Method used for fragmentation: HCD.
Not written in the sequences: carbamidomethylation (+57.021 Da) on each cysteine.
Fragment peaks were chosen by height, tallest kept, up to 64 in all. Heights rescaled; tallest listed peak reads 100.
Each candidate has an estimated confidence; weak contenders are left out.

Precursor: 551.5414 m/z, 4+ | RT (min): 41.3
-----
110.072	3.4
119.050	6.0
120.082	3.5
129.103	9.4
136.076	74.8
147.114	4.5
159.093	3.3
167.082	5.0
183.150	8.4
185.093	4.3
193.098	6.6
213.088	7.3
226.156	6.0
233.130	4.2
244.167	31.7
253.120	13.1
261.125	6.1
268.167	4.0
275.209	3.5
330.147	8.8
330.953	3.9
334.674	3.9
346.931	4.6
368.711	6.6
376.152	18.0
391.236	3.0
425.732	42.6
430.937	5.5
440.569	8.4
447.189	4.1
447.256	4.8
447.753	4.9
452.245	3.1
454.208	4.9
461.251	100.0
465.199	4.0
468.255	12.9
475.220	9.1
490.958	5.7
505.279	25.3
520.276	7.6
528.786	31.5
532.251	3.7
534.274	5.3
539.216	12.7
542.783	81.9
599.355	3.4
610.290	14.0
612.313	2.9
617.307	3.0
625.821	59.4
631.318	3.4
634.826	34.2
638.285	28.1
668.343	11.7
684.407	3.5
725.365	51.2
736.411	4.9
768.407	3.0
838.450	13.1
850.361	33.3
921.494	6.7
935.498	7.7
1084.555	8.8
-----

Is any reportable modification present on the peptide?
No reportable modification.

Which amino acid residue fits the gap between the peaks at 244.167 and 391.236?
The gap equals 147.069 and corresponds to phenylalanine (F), which has a residue mass of 147.068.

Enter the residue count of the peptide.
Length: 20 residues.

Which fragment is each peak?
y1 +K 147.114
y2 +P 244.167
y3 +F 391.236
y5 +GG 505.279
y6 +Y 668.343
y6²⁺ 334.674
y7 +G 725.365
y8 +L 838.450
y9 +P 935.498
y9²⁺ 468.255
b5 599.355
b6 +H 736.411
b6²⁺ 368.711
b7²⁺ +N 425.732
b8 +A 921.494
b8²⁺ 461.251
b9 +Y 1084.555
b9²⁺ 542.783
b11²⁺ +PS 634.826
b14²⁺ +PLG 768.407
y1-H2O 129.103
y2-H2O 226.156
b8-H2O²⁺ 452.245
b9-NH3²⁺ 534.274
b11-H2O²⁺ 625.821
int(PS-H2O) 167.082
int(PS) 185.093
int(YP-CO) 233.130
int(YP) 261.125
int(PLG) 268.167
H immonium 110.072
F immonium 120.082
Y immonium 136.076

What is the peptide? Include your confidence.
  REIISHNAYPSPLGYGGFPK [0.99]

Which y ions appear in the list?
y1, y2, y3, y5, y6, y7, y8 and y9.

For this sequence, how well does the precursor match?
Theoretical m/z 551.5378; mass error +6.5 ppm.

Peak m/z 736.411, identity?
m/z 736.411 represents b6, namely the first 6 residues (REIISH), charge 1+.

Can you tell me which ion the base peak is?
Peak m/z 461.251 -> b8²⁺: the first 8 residues (REIISHNA), charge 2+.